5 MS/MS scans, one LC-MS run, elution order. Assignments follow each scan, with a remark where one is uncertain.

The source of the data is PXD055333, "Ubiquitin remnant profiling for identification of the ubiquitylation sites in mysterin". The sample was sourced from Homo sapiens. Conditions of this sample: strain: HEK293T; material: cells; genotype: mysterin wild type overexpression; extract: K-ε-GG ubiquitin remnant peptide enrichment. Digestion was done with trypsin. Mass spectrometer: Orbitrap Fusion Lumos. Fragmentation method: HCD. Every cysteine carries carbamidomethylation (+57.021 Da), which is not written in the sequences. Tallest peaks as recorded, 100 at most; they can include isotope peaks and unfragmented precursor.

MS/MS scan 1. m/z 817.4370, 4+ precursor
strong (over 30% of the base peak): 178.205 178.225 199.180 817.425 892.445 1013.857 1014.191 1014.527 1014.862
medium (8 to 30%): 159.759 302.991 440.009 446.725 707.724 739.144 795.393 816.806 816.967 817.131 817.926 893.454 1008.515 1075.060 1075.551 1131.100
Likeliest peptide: LIGGK(gg)SNIRPPRPELNMCLLPTMVETSK selected as M+1 (tentative)
Precursor neutral mass: 3265.719 Da (M+1 peak)
Explained peaks: 1014.86 y26^3 iso3, 1014.53 y26^3 iso2, 1014.19 y26^3 iso1, 1013.86 y26^3, 892.45 y8, 199.18 a2, 446.73 y8^2, 1131.10 b19^2, 893.45 y8 iso1, 795.39 y7

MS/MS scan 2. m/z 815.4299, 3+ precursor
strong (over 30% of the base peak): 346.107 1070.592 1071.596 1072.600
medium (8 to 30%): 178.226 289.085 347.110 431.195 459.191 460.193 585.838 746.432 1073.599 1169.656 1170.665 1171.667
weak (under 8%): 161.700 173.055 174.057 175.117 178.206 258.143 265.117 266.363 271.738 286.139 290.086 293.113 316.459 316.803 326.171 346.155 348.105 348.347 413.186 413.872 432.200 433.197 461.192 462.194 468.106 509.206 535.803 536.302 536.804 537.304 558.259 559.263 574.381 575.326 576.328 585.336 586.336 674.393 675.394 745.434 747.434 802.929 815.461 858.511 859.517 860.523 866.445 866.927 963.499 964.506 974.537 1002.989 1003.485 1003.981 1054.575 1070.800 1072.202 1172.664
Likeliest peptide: unidentified
Precursor neutral mass: 2443.268 Da

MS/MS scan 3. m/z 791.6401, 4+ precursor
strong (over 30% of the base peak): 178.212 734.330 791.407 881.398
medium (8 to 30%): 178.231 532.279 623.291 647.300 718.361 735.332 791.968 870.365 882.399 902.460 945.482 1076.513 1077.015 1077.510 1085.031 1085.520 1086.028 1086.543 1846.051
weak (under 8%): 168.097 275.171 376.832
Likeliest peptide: QMVEILHK(gg)HNIQFSSFDIFSDEEVR selected as M+1 (tentative)
Precursor neutral mass: 3162.531 Da (M+1 peak)
Explained peaks: 881.40 y7, 734.33 y6, 1085.03 b17^2, 1076.51 b17-NH3^2, 882.40 y7 iso1, 1077.02 b17-NH3^2 iso1, 532.28 y4, 647.30 y5, 1077.51 b17-NH3^2 iso2, 735.33 y6 iso1, 945.48 b15-NH3^2

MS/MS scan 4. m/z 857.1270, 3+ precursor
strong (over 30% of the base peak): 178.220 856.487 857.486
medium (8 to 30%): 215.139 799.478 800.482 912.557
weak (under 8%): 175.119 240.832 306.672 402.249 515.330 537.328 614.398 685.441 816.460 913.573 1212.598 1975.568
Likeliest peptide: ELADESQTLK(gg)EANLLNAVIVQR selected as M+1 (fairly confident)
Modifications: a diglycine remnant of ubiquitin on K10
Elemental formula: C109H186N32O39
Matched intensity: 25%
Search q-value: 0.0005
Precursor neutral mass: 2568.359 Da (M+1 peak)
Explained peaks: 799.48 y7, 912.56 y8, 215.14 a2, 800.48 y7 iso1, 685.44 y6, 402.25 y3, 614.40 y5, 515.33 y4, 175.12 y1

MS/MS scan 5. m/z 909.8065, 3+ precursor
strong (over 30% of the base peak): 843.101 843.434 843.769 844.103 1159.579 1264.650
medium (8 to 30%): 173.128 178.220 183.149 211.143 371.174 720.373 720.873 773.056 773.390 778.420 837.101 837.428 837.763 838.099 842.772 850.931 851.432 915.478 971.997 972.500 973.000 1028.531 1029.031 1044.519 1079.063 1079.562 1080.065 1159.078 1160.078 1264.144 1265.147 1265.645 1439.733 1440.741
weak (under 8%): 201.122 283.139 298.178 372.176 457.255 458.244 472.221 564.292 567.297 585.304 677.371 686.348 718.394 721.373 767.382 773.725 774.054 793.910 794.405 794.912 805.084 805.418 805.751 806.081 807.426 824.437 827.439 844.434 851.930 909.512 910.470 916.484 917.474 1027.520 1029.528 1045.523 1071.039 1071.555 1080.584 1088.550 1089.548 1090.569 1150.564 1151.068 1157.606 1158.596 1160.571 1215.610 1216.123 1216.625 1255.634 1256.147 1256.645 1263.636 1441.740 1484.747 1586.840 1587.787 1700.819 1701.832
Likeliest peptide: SKLDQGGVIQDFINALDQLSNPELL (doubtful)
Precursor neutral mass: 2726.398 Da
Explained peaks: 972.00 b18^2, 972.50 b18^2 iso1, 838.10 y23^3, 1028.53 y9, 973.00 b18^2 iso2, 794.41 b15^2 iso1, 1029.53 y9 iso1, 793.91 b15^2, 1586.84 b15, 686.35 b7, 794.91 b15^2 iso2